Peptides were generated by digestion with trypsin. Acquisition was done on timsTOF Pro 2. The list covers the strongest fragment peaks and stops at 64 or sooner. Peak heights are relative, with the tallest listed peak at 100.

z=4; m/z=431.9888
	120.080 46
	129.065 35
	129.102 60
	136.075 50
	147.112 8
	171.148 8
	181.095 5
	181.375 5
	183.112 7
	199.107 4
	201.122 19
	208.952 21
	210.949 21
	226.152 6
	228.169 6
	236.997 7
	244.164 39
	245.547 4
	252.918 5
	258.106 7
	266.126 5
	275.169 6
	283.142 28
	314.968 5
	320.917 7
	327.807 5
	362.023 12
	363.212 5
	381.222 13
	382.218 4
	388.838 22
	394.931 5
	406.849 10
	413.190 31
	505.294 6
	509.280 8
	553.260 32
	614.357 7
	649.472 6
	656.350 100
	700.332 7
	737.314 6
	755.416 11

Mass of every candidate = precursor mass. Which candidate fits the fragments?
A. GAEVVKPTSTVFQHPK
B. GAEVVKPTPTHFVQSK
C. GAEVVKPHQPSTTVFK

A
b and y ions that find a matching peak: 8 for A, 3 for B and 3 for C.

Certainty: high
Peak annotations:
120.080 imm(F)
129.065 b2
129.102 y1-18
147.112 y1
226.152 y2-18
244.164 y2
258.106 b3
363.212 y3-18
381.222 y3
413.190 internal FQH
509.280 y4
656.350 y5
755.416 y6